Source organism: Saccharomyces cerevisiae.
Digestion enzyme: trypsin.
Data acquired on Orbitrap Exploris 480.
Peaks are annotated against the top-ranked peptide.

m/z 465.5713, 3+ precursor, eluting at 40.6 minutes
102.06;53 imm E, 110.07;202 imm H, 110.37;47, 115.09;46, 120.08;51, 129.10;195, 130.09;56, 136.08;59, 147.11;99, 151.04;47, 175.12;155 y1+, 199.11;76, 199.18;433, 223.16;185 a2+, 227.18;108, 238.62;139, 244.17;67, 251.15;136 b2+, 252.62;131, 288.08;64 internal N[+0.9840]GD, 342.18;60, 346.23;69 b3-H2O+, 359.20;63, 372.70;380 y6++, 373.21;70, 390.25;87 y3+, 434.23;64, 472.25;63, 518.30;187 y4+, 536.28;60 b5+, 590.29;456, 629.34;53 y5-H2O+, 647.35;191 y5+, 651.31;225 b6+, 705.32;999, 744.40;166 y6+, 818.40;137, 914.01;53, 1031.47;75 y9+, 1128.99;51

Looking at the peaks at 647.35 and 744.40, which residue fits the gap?
The distance between the peaks is 97.05, which fits the residue mass of proline (P), 97.05.

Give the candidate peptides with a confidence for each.
HILN[+0.9840]GDPEQSKR
Conf.: 0.95